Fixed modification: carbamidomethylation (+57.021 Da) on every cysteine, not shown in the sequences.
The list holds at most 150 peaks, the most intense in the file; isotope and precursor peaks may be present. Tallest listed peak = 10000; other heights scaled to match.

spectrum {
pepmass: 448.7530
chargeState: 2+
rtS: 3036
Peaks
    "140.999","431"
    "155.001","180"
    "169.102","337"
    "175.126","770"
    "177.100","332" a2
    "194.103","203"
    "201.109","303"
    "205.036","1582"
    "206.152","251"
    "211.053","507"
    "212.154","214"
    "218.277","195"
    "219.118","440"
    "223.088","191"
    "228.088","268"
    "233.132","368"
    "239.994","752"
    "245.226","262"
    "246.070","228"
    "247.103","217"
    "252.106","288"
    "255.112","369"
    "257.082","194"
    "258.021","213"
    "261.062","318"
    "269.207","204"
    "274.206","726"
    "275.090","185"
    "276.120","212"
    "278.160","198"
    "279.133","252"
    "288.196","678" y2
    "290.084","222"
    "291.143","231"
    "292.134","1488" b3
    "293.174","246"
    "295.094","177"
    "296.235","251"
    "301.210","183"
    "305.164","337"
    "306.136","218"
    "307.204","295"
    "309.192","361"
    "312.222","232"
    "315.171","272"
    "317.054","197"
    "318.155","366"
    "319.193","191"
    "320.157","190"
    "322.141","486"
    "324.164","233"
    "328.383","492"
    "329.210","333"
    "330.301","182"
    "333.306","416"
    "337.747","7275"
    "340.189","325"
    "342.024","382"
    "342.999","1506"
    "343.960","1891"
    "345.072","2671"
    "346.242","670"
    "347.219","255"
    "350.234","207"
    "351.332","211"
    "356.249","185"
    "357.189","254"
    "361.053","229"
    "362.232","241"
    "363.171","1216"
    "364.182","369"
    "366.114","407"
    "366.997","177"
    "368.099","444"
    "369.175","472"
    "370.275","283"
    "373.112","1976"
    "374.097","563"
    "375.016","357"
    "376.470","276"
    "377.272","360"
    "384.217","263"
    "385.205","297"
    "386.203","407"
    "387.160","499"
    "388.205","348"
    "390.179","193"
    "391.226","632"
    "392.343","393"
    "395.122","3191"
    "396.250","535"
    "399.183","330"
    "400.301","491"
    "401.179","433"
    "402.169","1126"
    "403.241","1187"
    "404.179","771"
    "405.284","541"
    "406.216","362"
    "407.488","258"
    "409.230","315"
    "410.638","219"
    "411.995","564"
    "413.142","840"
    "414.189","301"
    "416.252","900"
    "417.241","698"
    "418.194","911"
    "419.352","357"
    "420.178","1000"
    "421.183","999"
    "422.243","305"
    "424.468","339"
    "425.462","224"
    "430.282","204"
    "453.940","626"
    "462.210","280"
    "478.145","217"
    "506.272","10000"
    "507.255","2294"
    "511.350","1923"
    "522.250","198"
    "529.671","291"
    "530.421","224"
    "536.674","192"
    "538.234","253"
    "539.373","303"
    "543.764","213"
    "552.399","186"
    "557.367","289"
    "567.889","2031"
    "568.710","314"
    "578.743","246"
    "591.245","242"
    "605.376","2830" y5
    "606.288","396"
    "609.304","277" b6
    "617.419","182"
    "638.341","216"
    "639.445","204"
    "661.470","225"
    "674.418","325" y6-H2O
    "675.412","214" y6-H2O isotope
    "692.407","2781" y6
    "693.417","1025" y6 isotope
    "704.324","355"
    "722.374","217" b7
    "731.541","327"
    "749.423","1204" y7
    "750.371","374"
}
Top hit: FGSVAFLR
P(correct): 90%
Other candidates: n/a
Modified residues: none
Chemical formula: C43H65N11O10
Bond coverage: 5 of 7
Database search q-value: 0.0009
From protein: Uncharacterized protein (TCDM_08797, V5BBG5)
Residues: 1577-1584
Order taken from the database: V4-F6

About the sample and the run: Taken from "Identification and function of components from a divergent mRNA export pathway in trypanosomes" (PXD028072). Organism(s): Trypanosoma cruzi Dm28c. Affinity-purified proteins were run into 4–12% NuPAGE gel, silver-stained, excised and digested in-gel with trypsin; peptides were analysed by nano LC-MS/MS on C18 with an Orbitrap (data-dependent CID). The sample: strain: Dm28c; treatment: pull-down bait TcSub2. For digestion, trypsin was used. Which instrument? LTQ Orbitrap XL ETD.